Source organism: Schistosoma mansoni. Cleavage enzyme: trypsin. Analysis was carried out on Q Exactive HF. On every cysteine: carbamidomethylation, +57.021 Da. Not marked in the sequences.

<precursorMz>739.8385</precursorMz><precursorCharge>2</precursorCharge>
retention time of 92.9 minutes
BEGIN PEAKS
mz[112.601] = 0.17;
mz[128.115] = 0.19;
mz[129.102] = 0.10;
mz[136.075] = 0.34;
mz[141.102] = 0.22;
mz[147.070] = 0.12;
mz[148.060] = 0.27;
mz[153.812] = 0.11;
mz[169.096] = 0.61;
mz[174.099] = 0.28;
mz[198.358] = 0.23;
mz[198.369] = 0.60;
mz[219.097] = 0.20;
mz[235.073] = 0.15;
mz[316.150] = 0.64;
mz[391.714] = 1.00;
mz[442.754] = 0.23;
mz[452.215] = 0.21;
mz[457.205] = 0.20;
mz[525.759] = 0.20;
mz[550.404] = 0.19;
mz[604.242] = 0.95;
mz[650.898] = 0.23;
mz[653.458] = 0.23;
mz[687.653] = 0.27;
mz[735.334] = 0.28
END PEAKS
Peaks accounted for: 136.075 is immonium Y, 148.060 is y1, 219.097 is y2, 316.150 is y3, 457.205 is b4-H2O, 604.242 is b5-H2O, 735.334 is b6
Interpretation: [Gln->pyro-Glu]-QLYSM[Oxidation]LLADEPAE (0.90)
Formula: C65H99N13O24S
Calculated monoisotopic mass: 1477.6647 Da
Explained intensity: 35%
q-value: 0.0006
From protein: Putative neuronal calcium sensor (A0A3Q0KH73)
Position in protein: 179-191
Organism: Schistosoma mansoni
Observed mass: 1477.662 Da
Order taken from the database: Q1-L6, L7-E10